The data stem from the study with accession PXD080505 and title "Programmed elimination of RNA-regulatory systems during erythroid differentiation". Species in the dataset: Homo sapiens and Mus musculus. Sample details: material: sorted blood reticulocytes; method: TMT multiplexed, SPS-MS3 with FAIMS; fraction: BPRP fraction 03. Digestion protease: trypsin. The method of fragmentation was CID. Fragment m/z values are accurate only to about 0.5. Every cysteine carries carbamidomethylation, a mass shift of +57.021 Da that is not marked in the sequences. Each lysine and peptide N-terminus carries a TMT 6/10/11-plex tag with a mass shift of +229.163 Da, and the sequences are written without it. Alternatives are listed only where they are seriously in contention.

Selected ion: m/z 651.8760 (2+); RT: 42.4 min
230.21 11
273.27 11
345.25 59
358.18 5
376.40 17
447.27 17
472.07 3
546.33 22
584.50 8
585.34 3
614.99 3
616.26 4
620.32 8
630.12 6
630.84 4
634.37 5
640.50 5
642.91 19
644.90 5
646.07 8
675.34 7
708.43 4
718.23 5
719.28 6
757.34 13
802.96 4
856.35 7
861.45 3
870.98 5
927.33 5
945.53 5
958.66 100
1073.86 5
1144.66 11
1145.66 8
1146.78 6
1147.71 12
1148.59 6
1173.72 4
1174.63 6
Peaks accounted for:
376.40  y1
447.27  y2
546.33  y3
675.34  y4
861.45  y5
958.66  y6
345.25  b1
757.34  b4
856.35  b5
927.33  b6
358.18  y1-H2O
642.91  parent-H2O++
Rank 1: DPWEVAK (confident)
Formula: C55[13C]8H97N11[15N]2O16
Calculated monoisotopic mass: 1301.7385 Da
Mass error: -0.8 ppm
Share of listed intensity explained: 62%
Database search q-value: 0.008
Source protein: Uncharacterized protein CXorf38 homolog (Q8C5K5)
Protein positions: 111-117
Neutral mass: 1301.737 Da